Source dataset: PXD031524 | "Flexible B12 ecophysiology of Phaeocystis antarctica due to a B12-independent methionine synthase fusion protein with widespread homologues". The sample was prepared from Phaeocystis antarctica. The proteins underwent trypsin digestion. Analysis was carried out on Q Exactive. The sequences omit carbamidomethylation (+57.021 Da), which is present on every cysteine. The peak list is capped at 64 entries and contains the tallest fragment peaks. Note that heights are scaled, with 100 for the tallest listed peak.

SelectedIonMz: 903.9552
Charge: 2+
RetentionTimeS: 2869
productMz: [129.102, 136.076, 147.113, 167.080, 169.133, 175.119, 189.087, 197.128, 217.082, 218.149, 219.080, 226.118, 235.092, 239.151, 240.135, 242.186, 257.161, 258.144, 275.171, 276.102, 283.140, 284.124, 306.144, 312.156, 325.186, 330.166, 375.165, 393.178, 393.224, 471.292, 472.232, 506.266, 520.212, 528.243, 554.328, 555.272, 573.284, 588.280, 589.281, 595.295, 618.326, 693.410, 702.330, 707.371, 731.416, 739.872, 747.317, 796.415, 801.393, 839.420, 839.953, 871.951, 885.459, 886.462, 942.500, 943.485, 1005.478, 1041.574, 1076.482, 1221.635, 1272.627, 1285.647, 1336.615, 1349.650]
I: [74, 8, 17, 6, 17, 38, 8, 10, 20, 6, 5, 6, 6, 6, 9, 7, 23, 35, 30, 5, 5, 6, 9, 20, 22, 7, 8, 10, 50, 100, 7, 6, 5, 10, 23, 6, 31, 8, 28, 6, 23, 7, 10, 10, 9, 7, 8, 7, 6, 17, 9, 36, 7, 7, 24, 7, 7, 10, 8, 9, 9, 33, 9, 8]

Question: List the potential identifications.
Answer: DTIKDEVM(ox)QIM(ox)PVQK
Match probability: 99%
Alternatives: -

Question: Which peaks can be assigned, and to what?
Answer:
y1-H2O: 129.102
y1: 147.113
a2: 189.087
b2: 217.082
y2-H2O: 257.161
y2-NH3: 258.144
y2: 275.171
b3-H2O: 312.156
internal PVQ: 325.186
b3: 330.166
y4: 471.292
y5-CH4SO: 554.328
b5-H2O: 555.272
b5: 573.284
b10 2+: 595.295
y5: 618.326
b6: 702.330
y6: 731.416
b7: 801.393
p-CH4SO 2+: 871.951
y9-CH4SO: 1041.574
b9: 1076.482
y11-CH4SO: 1285.647
b11: 1336.615
y11: 1349.650

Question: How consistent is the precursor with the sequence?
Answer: The m/z should be 903.9524 in theory, so the error is +3.1 ppm.

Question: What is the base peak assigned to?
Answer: m/z 471.292: y4, the last 4 residues (PVQK), charge 1+.

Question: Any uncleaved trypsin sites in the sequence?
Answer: Count: 1. Location: after K4.